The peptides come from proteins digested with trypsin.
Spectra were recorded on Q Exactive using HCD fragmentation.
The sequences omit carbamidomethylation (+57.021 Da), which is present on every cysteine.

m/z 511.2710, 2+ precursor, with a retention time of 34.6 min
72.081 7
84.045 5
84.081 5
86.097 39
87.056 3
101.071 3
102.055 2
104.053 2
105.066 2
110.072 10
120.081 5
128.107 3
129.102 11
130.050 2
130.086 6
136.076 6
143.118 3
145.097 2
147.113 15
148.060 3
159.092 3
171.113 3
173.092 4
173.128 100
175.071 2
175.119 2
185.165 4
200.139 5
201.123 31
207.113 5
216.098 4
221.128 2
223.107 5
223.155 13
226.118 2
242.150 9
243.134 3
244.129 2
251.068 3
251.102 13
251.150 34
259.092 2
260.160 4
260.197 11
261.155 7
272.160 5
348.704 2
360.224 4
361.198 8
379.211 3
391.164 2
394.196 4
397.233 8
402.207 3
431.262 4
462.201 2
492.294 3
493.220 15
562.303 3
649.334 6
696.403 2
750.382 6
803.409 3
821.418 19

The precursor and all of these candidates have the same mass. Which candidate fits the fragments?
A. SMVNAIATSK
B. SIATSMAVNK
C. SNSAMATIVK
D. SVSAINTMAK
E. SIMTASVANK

Option B, SIATSMAVNK. b and y ions matched in the spectrum: 2 for A, 10 for B, 1 for C, 1 for D and 5 for E.

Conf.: 99%
What each peak is:
m/z 147.11: y1
m/z 261.16: y2
m/z 360.22: y3
m/z 431.26: y4
m/z 562.30: y5
m/z 649.33: y6
m/z 750.38: y7
m/z 821.42: y8
m/z 201.12: b2
m/z 272.16: b3
m/z 129.10: y1-H2O
m/z 130.09: y1-NH3
m/z 244.13: y2-NH3
m/z 803.41: y8-H2O
m/z 402.21: y8-H2O++
m/z 173.13: a2
m/z 143.12: int AV-CO
m/z 145.10: int AT-CO
m/z 171.11: int AV
m/z 173.09: int AT
m/z 391.16: int ATSM
m/z 72.08: V immonium
m/z 84.08: K-NH3 immonium
m/z 86.10: L/I immonium
m/z 87.06: N immonium
m/z 104.05: M immonium